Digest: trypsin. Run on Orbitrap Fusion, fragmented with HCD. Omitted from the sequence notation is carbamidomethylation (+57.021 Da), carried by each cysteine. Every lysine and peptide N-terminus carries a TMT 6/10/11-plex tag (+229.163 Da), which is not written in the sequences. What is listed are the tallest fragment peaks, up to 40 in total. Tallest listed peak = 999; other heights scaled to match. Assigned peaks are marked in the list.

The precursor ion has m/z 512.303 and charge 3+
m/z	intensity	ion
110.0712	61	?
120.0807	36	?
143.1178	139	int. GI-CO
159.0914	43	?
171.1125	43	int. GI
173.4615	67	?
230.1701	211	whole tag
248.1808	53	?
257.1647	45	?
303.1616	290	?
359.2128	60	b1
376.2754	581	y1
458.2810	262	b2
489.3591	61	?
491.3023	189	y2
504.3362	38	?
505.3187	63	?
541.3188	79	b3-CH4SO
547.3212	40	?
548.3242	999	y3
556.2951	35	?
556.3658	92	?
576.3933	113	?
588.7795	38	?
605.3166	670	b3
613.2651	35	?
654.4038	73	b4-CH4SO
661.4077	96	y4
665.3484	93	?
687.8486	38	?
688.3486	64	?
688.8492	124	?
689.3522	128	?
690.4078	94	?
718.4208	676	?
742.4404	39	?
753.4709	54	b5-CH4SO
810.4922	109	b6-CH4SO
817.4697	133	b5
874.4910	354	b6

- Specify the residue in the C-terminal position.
  Lysine (K)

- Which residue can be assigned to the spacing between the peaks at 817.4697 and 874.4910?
  A gap of 57.0213 fits glycine (G), residue mass 57.0215.

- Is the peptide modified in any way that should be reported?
  Yes. Reportable: oxidation on M3.

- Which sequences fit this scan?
  EVM(ox)LVGIGDK - 99%

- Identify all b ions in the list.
  b1, b2, b3, b5 and b6.

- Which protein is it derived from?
  ATP synthase F(1) complex subunit gamma, mitochondrial (ATP5F1C, P36542), residues 127 to 136.

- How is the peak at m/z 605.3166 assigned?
  At m/z 605.3166: b3, corresponding to the first 3 residues (EVM), charge 1+.